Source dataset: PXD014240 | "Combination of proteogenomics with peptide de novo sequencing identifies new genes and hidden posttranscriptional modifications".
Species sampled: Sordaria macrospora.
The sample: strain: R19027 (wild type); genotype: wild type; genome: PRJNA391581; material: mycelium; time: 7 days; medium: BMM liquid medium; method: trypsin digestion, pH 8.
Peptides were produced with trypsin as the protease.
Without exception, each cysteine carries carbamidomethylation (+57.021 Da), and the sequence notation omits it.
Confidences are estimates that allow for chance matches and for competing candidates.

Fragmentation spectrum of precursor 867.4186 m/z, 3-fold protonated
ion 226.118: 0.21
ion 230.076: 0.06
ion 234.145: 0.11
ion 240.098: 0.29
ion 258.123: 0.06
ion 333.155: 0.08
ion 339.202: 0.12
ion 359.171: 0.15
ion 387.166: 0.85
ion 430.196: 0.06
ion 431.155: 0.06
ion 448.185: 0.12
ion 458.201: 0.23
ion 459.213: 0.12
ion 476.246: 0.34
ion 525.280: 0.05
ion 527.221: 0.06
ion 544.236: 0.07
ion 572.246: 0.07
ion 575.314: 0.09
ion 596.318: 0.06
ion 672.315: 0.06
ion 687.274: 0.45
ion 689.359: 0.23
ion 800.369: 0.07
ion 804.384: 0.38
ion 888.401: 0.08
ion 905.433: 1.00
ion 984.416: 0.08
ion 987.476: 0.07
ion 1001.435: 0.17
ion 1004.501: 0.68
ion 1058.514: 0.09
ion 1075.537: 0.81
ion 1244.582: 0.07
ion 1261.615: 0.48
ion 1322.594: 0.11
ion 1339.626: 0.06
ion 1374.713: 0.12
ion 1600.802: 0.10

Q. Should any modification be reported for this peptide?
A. Yes, as follows: cyclisation to pyroglutamate on the N-terminus.

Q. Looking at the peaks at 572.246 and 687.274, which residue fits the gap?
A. The peaks are 115.028 apart, matching aspartate (D) with residue mass 115.027.

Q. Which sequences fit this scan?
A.
1. [-17.0265]-QQFANDLNSPQLWAVTDNVNQSK, 99%

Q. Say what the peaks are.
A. PQ internal (226.118), ND internal (230.076), y2 (234.145), b2 (240.098), WA internal (258.123), FAN internal (333.155), PQL internal (339.202), a3 (359.171), b3 (387.166), DLNS internal (430.196), FAND internal (448.185), b4 (458.201), y4 (476.246), PQLW internal (525.280), b5 (572.246), y5 (575.314), PQLWA internal (596.318), b6 (687.274), y6 (689.359), y7 (804.384), y8-NH3 (888.401), y8 (905.433), y9-NH3 (987.476), b9 (1001.435), y9 (1004.501), y10-NH3 (1058.514), y10 (1075.537), y11-NH3 (1244.582), y11 (1261.615), b12-NH3 (1322.594), b12 (1339.626), y12 (1374.713)

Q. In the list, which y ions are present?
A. y2, y4, y5, y6, y7, y8, y9, y10, y11 and y12.